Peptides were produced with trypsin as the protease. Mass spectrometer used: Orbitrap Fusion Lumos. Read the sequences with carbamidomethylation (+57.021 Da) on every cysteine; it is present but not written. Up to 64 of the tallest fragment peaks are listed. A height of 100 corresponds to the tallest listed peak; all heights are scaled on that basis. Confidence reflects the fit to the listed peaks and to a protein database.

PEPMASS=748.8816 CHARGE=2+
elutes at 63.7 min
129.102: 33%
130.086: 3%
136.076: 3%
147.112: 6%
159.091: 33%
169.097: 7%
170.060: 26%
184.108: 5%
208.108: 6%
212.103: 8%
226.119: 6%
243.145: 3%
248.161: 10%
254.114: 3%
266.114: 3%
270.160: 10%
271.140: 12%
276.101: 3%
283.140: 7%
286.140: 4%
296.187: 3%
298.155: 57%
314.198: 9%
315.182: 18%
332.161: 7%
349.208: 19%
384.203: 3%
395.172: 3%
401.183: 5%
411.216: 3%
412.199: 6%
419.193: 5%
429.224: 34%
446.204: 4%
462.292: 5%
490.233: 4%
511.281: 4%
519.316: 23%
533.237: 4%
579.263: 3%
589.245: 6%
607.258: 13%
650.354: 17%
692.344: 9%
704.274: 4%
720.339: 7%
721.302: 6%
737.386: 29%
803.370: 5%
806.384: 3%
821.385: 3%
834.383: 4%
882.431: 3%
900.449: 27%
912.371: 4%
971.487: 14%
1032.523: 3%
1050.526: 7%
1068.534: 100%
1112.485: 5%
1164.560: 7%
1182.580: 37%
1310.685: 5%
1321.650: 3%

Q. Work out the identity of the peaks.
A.
147.11: y1 +K
248.16: y2 +T
349.21: y3 +T
462.29: y4 +I
519.32: y5 +G
650.35: y6 +M
737.39: y7 +S
900.45: y8 +Y
971.49: y9 +A
1068.53: y10 +P
1182.58: y11 +N
1310.69: y12 +K
315.18: b2 +WK
429.22: b3 +N
129.10: y1-H2O
130.09: y1-NH3
882.43: y8-H2O
1050.53: y10-H2O
298.16: b2-NH3
411.22: b3-H2O
412.20: b3-NH3
169.10: int(PA)
184.11: int(NP-CO)
212.10: int(NP)
243.15: int(KN)
276.10: int(SMG)
283.14: int(NPA)
332.16: int(PAY)
419.19: int(PAYS)
446.20: int(NPAY)
607.26: int(PAYSMG)
136.08: Y immonium
159.09: W immonium

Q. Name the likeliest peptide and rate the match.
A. WKNPAYSMGITTK
Estimated probability: 99%

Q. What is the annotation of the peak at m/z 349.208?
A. m/z 349.208 represents y3, namely the last 3 residues (TTK), charge 1+.